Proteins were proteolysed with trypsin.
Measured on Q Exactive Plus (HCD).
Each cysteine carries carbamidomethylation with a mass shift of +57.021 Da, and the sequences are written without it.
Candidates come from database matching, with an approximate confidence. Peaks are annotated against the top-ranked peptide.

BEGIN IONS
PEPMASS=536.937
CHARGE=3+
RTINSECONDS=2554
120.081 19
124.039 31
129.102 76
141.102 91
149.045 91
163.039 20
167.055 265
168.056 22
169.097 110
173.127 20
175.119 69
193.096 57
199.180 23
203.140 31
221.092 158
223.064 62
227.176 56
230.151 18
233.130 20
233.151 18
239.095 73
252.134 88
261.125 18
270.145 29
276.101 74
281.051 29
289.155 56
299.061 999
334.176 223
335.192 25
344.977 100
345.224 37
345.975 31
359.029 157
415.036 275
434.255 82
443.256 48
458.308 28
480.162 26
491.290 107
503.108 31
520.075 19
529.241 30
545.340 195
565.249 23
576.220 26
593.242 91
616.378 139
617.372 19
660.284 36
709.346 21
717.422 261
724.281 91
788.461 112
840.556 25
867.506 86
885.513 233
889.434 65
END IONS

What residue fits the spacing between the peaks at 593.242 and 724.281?
The interval measures 131.039 and matches methionine (M), residue mass 131.040.

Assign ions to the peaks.
175.119 is y_1, 252.134 is PAT-H2O internal, 270.145 is PAT internal, 345.224 is y_3, 434.255 is y_9-H2O++, 443.256 is y_9++, 458.308 is y_4, 480.162 is b_4, 529.241 is b_5-CH4SO, 545.340 is y_5, 565.249 is a_5, 576.220 is b_5-NH3, 593.242 is b_5, 616.378 is y_6, 660.284 is b_6-CH4SO, 717.422 is y_7, 724.281 is b_6, 788.461 is y_8, 867.506 is y_9-H2O, 885.513 is y_9

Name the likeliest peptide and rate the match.
GM(ox)M(ox)QLMPATASLVAR [0.99]